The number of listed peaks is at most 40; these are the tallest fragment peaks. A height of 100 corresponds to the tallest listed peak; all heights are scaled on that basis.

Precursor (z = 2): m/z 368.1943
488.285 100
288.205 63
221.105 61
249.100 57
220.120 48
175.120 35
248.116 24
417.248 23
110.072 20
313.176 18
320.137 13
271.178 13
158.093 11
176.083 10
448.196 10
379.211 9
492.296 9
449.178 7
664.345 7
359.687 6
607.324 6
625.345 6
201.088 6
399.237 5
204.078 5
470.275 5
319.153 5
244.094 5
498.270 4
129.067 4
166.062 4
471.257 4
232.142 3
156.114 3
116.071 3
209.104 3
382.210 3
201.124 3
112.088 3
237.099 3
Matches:
* AGDLFGR, probability 99%
Modifications: none
Theoretical neutral mass: 734.3711 Da
Precursor error: +4.0 ppm
Source protein: diguanylate cyclase (RHE_CH02345, Q2K7R1)
Residues: 243-249
Organism: Rhizobium etli
Neutral mass: 734.374 Da
Order not shown by the fragments: none
Explained peaks: 175.120 y1, 158.093 y1-NH3, 379.211 y3, 492.296 y4, 664.345 y6, 607.324 y5, 244.094 b3, 129.067 b2, 232.142 y2, 112.088 immonium R-NH3

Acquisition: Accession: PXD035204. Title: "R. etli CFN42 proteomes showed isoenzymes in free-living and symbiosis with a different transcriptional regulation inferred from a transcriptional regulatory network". Derived from Rhizobium etli CFN 42. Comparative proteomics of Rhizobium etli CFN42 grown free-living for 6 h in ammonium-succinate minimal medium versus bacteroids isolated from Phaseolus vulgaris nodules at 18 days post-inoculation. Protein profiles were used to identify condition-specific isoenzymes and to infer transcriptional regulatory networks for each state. Cells lysed in urea/CHAPS, reduced, alkylated with IAA, ethanol-precipitated, lysines chemically acetylated, trypsin-digested, SDC removed; nano-LC-MS/MS on Orbitrap, MaxQuant label-free identification. Experimental condition: strain: CFN42; material: bacteroids from root nodules; setting: symbiosis with Phaseolus vulgaris; time: 18 days post-inoculation. enzyme=trypsin. Acquired on LTQ with HCD.